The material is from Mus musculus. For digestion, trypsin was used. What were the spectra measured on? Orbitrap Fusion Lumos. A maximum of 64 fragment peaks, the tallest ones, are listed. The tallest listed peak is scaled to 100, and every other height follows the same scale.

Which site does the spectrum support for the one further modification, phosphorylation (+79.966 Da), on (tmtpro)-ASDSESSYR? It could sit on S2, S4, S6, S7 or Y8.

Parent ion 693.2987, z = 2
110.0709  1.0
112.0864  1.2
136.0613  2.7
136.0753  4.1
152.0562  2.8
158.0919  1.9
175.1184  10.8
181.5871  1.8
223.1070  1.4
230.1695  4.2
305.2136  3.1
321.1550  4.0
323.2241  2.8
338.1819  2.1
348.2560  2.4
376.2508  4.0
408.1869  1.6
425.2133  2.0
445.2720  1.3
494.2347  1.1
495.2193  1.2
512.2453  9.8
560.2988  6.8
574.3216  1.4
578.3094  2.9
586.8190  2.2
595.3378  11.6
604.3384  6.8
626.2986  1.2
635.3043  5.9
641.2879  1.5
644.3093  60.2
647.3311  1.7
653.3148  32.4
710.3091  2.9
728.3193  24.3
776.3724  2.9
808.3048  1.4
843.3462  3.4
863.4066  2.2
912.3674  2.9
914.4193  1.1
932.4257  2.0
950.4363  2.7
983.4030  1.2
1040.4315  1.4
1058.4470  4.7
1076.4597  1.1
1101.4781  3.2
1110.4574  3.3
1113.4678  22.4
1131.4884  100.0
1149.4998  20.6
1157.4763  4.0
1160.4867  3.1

The answer is S2, corresponding to (tmtpro)-AS(ph)DSESSYR. The ion evidence from y6 at 728.3193 and y7 at 843.3462 matches a modified S2 and not a modification on S4. The evidence from y4 at 512.2453, y6 at 728.3193 and y7 at 843.3462 fits S2 and not S6. With the modification on S2 there is a fit to y4 at 512.2453, y6 at 728.3193 and y7 at 843.3462; with it on S7 there is not.

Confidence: near certain, 99%
Ion assignments: 644.3093 p-H3PO4 2+; 728.3193 y6; 175.1184 y1; 512.2453 y4; 560.2988 b3-H3PO4; 136.0753 imm Y; 376.2508 b1; 321.1550 y2-NH3; 843.3462 y7; 305.2136 whole tag; 912.3674 y8-H3PO4; 776.3724 b5-H3PO4; 710.3091 y6-H2O; 950.4363 b7-H3PO4; 348.2560 a1; 863.4066 b6-H3PO4; 338.1819 y2; 425.2133 y3; 158.0919 y1-NH3; 647.3311 b4-H3PO4; 408.1869 y3-NH3; 641.2879 y5; 445.2720 b2-H3PO4; 112.0864 imm R-NH3; 495.2193 y4-NH3; 494.2347 y4-H2O